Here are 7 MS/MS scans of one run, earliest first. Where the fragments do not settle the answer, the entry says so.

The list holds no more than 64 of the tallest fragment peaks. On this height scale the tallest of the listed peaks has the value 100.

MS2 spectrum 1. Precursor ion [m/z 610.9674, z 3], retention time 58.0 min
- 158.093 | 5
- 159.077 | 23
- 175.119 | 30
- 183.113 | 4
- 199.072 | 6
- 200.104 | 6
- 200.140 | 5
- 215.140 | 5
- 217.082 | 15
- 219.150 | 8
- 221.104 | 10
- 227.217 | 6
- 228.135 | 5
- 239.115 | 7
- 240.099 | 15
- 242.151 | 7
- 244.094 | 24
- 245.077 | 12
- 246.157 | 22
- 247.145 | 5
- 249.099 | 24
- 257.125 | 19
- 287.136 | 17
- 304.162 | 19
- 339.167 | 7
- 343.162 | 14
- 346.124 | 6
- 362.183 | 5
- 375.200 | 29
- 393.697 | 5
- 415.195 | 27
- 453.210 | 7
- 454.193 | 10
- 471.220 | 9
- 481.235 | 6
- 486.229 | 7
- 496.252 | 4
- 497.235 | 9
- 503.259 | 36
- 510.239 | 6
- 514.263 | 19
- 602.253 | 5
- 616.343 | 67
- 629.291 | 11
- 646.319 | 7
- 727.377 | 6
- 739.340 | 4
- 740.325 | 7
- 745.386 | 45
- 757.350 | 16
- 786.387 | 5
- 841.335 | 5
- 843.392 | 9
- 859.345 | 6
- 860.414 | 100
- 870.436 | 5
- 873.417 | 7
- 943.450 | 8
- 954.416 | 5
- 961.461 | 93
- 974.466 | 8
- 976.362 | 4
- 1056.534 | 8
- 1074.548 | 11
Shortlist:
1) SAQQVDQLTN(+0.98)ELQAER (confidence 99%)
Elemental formula: C74H123N23O31; Source protein: Myosin-11a isoform X1 (myh11a, A0A8M9QFE6)
Peak assignments:
- 158.09: y1-NH3
- 159.08: b2
- 175.12: y1
- 199.07: TN(+0.98)-H2O internal
- 200.10: AQ internal
- 200.14: QV-CO internal
- 215.14: LT internal
- 217.08: TN(+0.98) internal
- 228.14: QV internal
- 242.15: QL internal
- 244.09: DQ internal
- 245.08: N(+0.98)E internal
- 257.13: QQ internal
- 287.14: b3
- 304.16: y2
- 343.16: QVD internal
- 346.12: TN(+0.98)E internal
- 375.20: y3
- 415.20: b4
- 471.22: QQVD internal
- 481.24: y8(2+)
- 486.23: y4-NH3
- 496.25: b5-H2O
- 497.24: b5-NH3
- 503.26: y4
- 514.26: b5
- 616.34: y5
- 629.29: b6
- 727.38: y6-H2O
- 739.34: b7-H2O
- 740.33: b7-NH3
- 745.39: y6
- 757.35: b7
- 843.39: y7-NH3
- 860.41: y7
- 870.44: b8
- 943.45: y8-H2O
- 961.46: y8
- 1056.53: y9-H2O
- 1074.55: y9

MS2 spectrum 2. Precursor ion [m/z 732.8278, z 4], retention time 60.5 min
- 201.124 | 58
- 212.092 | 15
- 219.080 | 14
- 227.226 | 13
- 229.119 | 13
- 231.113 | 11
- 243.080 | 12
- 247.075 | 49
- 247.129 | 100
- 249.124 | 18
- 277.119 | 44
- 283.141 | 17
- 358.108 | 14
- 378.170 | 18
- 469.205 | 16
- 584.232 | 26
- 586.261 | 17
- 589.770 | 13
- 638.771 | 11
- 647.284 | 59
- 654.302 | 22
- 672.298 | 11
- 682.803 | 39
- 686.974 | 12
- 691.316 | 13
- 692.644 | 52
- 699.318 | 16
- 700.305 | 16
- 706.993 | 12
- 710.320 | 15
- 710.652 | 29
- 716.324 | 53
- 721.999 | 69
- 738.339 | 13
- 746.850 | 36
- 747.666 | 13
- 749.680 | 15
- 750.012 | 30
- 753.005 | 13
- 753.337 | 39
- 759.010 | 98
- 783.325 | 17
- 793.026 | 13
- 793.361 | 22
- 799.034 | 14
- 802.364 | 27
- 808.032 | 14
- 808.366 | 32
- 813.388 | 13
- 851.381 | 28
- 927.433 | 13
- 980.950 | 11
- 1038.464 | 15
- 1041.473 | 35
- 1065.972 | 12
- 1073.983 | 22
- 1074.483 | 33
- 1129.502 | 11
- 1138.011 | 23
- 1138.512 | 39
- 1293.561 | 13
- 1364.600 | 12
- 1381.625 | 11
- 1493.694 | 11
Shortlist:
1) RNEAN(+0.98)NINNHDAKPGQGEDAQFEMDI (confidence 50%)
2) RN(+0.98)EANNINNHDAKPGQGEDAQFEMDI (confidence 45%)
Localization is not certain.
Source protein: Eukaryotic translation initiation factor 4E-binding protein 2 (eif4ebp2, Q6NYL2)
Peak assignments (best match):
- 219.08: MD-CO internal
- 229.12: y2-H2O
- 247.08: MD internal
- 247.13: y2
- 249.12: FE-CO internal
- 277.12: FE internal
- 283.14: PGQ internal
- 378.17: y3
- 469.21: PGQGE internal
- 584.23: PGQGED internal
- 586.26: b5
- 589.77: b10(2+)
- 638.77: b11-NH3(2+)
- 647.28: b11(2+)
- 654.30: b18(3+)
- 682.80: b12(2+)
- 692.64: b19(3+)
- 700.31: b6
- 716.32: b20(3+)
- 738.34: b13-NH3(2+)
- 746.85: b13(2+)
- 759.01: b21(3+)
- 808.03: b22(3+)
- 808.37: b22(3+) 13C
- 813.39: b7
- 927.43: b8
- 980.95: b18(2+)
- 1038.46: b19(2+)
- 1041.47: b9
- 1073.98: b20(2+)
- 1074.48: b20(2+) 13C
- 1129.50: b21-NH3(2+)
- 1138.01: b21(2+)
- 1138.51: b21(2+) 13C
- 1293.56: b11
- 1364.60: b12

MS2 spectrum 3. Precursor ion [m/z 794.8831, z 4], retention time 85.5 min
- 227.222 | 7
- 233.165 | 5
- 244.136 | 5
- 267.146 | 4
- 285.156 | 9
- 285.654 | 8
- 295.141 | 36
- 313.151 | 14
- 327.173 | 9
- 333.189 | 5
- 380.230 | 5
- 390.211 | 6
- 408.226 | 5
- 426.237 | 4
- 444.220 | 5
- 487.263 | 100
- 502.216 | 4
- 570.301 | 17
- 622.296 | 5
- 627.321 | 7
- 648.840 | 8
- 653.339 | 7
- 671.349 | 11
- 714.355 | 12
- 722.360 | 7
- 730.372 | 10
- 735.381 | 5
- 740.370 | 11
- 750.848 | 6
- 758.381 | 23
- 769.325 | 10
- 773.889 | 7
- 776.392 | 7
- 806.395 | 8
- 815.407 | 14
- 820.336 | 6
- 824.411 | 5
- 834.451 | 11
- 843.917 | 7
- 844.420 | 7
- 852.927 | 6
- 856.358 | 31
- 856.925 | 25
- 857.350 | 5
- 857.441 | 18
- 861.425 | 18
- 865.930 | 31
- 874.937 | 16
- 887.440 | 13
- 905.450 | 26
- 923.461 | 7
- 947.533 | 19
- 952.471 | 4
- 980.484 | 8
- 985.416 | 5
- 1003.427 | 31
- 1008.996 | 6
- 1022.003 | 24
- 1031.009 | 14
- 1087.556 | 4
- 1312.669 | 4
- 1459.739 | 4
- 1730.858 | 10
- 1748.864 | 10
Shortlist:
1) VILNDAAHLPHDYSTTPGGTLFSTT(+79.97)PGGTR (confidence 98%)
Elemental formula: C136H211N38O48P; Source protein: Eukaryotic translation initiation factor 4E-binding protein 1 (eif4ebp1, Q6PFS8)
Peak assignments:
- 244.14: y5(2+)
- 285.65: y6-H3PO4(2+)
- 313.15: TPGG internal
- 333.19: y3
- 390.21: y4
- 426.24: PGGTL internal
- 487.26: y5
- 502.22: y9(2+)
- 570.30: y6-H3PO4
- 648.84: b12(2+)
- 671.35: y7-H3PO4
- 730.37: b13(2+)
- 758.38: y8-H3PO4
- 769.33: y7
- 773.89: b14(2+)
- 815.41: b15-H2O(2+)
- 824.41: b15(2+)
- 834.45: b8
- 856.36: y8
- 865.93: b16-H2O(2+)
- 874.94: b16(2+)
- 905.45: y9-H3PO4
- 923.46: b17(2+)
- 947.53: b9
- 980.48: b19(2+)
- 985.42: y9-H2O
- 1003.43: y9
- 1022.00: b20-H2O(2+)
- 1031.01: b20(2+)
- 1087.56: b21(2+)
- 1459.74: b13
- 1730.86: b16-H2O
- 1748.86: b16

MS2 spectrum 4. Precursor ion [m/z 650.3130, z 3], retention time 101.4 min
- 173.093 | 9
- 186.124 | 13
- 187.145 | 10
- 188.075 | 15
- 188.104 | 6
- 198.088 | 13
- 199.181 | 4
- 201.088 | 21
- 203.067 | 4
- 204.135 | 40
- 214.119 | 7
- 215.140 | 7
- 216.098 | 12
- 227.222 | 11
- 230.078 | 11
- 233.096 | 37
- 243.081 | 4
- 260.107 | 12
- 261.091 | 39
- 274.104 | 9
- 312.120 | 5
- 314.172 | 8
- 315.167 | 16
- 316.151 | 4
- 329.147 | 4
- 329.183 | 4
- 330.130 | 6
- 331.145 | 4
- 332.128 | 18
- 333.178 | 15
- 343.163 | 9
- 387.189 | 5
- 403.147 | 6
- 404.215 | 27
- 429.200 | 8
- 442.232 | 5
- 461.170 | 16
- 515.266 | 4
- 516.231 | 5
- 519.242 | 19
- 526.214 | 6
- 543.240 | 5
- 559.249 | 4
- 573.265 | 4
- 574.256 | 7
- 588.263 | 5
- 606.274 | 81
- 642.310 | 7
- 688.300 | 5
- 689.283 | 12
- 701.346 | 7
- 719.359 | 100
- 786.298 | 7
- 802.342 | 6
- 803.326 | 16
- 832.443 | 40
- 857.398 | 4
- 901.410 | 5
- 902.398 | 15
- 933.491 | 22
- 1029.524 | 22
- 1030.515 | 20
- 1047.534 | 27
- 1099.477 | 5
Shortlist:
1) MQ(+0.98)AELDNVNTLLSDAEGK (confidence 90%)
Elemental formula: C80H133N21O33S; Source protein: Myosin-9 isoform X1 (myh9b, A0AC58J082)
Peak assignments:
- 173.09: Q(+0.98)A-CO internal
- 186.12: y2-H2O
- 187.15: TL-CO internal
- 188.10: NT-CO internal
- 198.09: NT-H2O internal
- 201.09: Q(+0.98)A internal
- 203.07: SD internal
- 204.14: y2
- 214.12: NV internal
- 215.14: TL internal
- 216.10: NT internal
- 230.08: DN internal
- 233.10: a2
- 243.08: b2-H2O
- 261.09: b2
- 274.10: SDA internal
- 312.12: Q(+0.98)AE-H2O internal
- 314.17: AEL internal
- 315.17: y3-H2O
- 316.15: y3-NH3
- 329.15: DNV internal
- 329.18: NTL internal
- 330.13: Q(+0.98)AE internal
- 332.13: b3
- 333.18: y3
- 343.16: LDN internal
- 387.19: y4-NH3
- 403.15: SDAE internal
- 404.22: y4
- 429.20: AELD internal
- 442.23: LDNV internal
- 461.17: b4
- 515.27: y10-H2O(2+)
- 519.24: y5
- 574.26: b5
- 588.26: y6-H2O
- 606.27: y6
- 689.28: b6
- 701.35: y7-H2O
- 719.36: y7
- 786.30: b7-NH3
- 803.33: b7
- 832.44: y8
- 902.40: b8
- 933.49: y9
- 1029.52: y10-H2O
- 1030.52: y10-NH3
- 1047.53: y10
- 1099.48: b10-H2O

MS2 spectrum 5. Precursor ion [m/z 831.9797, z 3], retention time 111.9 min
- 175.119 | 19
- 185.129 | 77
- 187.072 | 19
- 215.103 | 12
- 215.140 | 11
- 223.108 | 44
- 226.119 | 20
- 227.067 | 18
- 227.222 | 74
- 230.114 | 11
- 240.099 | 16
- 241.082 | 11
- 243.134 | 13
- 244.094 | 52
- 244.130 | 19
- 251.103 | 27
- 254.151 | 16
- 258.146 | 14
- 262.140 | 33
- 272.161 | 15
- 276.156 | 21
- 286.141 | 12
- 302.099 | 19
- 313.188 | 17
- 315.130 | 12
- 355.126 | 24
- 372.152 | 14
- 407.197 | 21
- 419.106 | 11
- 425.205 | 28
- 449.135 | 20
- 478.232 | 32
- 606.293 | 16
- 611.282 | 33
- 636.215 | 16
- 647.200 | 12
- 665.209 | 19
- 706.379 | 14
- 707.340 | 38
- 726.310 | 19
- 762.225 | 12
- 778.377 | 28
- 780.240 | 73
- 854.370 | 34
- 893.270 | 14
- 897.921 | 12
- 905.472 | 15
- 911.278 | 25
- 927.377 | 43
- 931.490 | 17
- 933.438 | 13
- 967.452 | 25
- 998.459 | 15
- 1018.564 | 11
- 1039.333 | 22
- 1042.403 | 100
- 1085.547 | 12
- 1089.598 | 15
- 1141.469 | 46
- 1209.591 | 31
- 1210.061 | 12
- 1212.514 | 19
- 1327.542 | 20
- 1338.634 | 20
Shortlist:
1) N[+0.9840]ADM[+15.9949]SEDMQQDAVDC[+45.9877]ATQAMEK (confidence 90%)
Peak assignments:
- 187.07: b2
- 215.10: VD internal
- 230.11: TQ internal
- 244.09: QD internal
- 258.15: y2-H2O
- 276.16: y2
- 286.14: DAV internal
- 302.10: b3
- 315.13: QDA internal
- 372.15: QQD internal
- 407.20: y3
- 449.14: b4
- 478.23: y4
- 606.29: y5
- 647.20: b6-H2O
- 665.21: b6
- 707.34: y6
- 762.23: b7-H2O
- 778.38: y7
- 780.24: b7
- 893.27: b8-H2O
- 911.28: b8
- 927.38: y8
- 1039.33: b9
- 1042.40: y9
- 1141.47: y10
- 1212.51: y11
- 1327.54: y12

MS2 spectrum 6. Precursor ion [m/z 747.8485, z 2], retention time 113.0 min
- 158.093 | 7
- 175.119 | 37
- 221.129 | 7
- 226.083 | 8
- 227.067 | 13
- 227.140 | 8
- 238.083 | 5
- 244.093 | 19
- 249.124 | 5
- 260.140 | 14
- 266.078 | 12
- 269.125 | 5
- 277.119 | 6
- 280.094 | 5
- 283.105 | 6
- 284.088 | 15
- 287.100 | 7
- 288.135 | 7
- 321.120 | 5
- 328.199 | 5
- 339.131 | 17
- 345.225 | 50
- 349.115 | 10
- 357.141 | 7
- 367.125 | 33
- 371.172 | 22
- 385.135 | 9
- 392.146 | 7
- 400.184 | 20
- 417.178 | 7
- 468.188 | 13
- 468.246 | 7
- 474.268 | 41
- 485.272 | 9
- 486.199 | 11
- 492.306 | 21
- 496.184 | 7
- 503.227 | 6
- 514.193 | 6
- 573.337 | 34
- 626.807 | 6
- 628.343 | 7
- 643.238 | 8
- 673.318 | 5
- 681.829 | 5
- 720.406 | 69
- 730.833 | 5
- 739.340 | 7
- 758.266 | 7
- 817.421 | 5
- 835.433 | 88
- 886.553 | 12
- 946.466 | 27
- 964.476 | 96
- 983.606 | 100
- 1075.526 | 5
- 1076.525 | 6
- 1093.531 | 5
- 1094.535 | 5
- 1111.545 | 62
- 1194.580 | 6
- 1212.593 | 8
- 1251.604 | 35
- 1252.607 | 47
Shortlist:
1) DQGT(-18.01)FEDFVEGLR (confidence 60%)
2) QDGT(-18.01)FEDFVEGLR (confidence 20%)
These differ by one swap of neighbours.
Peak assignments (best match):
- 158.09: y1-NH3
- 175.12: y1
- 226.08: b2-H2O
- 227.07: b2-NH3
- 244.09: b2
- 249.12: FE-CO internal
- 269.13: QGT(-18.01) internal
- 277.12: FE internal
- 283.11: b3-H2O
- 284.09: b3-NH3
- 288.14: GT(-18.01)F internal
- 328.20: y3-NH3
- 345.23: y3
- 367.13: b4-NH3
- 392.15: FED internal
- 417.18: GT(-18.01)FE internal
- 474.27: y4
- 514.19: b5-NH3
- 573.34: y5
- 643.24: b6-NH3
- 720.41: y6
- 739.34: precursor-NH3(2+)
- 758.27: b7-NH3
- 817.42: y7-H2O
- 835.43: y7
- 946.47: y8-H2O
- 964.48: y8
- 1093.53: y9-H2O
- 1094.54: y9-H2O 13C
- 1111.55: y9
- 1194.58: y10
- 1251.60: y11
- 1252.61: y11 13C

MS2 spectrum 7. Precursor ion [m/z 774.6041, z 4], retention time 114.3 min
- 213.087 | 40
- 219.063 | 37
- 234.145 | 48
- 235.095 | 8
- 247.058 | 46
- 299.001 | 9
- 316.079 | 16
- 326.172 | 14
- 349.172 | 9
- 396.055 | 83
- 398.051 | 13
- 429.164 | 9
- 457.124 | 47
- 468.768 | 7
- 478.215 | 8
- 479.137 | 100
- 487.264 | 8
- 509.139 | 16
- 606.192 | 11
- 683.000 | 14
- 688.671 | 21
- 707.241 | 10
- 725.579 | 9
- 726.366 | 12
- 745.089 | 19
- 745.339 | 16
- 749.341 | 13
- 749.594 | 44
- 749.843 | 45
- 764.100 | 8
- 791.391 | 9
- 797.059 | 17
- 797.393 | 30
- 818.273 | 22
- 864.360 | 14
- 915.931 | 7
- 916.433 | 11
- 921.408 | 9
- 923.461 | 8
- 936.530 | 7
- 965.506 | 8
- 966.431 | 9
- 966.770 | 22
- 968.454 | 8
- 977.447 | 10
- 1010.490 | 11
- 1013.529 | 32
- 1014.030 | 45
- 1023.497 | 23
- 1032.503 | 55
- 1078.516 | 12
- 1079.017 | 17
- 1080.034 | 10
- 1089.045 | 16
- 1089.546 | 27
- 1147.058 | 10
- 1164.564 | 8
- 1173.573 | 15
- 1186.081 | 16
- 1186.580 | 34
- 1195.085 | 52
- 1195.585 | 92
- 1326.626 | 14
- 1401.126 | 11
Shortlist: unassigned

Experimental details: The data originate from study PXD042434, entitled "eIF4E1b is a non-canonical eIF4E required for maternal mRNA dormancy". In terms of species, the sample is from Danio rerio. Protease for the digest: trypsin. The data were collected using HCD fragmentation.